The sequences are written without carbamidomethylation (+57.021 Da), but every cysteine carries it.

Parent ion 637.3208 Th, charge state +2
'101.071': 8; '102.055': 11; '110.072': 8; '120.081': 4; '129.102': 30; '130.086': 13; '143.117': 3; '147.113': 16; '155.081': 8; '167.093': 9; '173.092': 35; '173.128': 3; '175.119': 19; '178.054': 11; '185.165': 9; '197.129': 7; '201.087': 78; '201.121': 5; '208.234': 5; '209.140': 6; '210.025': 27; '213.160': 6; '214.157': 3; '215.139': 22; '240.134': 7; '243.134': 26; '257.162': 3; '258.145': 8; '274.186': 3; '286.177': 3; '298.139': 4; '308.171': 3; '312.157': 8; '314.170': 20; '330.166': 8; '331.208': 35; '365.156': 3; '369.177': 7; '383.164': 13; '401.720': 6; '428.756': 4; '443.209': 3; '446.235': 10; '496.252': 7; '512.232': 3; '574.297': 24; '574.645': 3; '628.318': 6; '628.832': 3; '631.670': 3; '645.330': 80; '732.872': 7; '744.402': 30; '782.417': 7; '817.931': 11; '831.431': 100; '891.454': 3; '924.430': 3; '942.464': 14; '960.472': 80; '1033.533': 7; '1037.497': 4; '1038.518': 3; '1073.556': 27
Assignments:
y1 175.12
y2 274.19
y3 331.21
y4 446.24
y5 574.30
y6 645.33
y7 744.40
y8 831.43
y9 960.47
y10 1073.56
b2 201.09
b3 314.17
b4 443.21
y2-NH3 257.16
y9-H2O 942.46
b5-H2O 512.23
a2 173.09
a3 286.18
parent-H2O^2+ 628.32
int(EI-CO) 215.14
int(SVA-H2O) 240.13
int(EI) 243.13
int(SVA) 258.15
int(IES-H2O) 312.16
int(IES) 330.17
immonium Q 101.07
immonium E 102.06
Peptide call: AEIESVAQDGVR 0.99
Molecular formula: C52H88N16O21
Theoretical neutral mass: 1272.6310 Da
Precursor mass error: -3.1 ppm
Cleavages seen: 10 of 11
Source protein: Methyltransferase type 12 (RAM_23670, A0A9R0U9W5)
Species: Amycolatopsis mediterranei

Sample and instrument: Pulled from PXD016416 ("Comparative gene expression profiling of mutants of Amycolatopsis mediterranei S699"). The sample analysed here came from Amycolatopsis mediterranei S699. Conditions of this sample: material: cells. The peptides result from digestion with trypsin. Spectra from Q Exactive.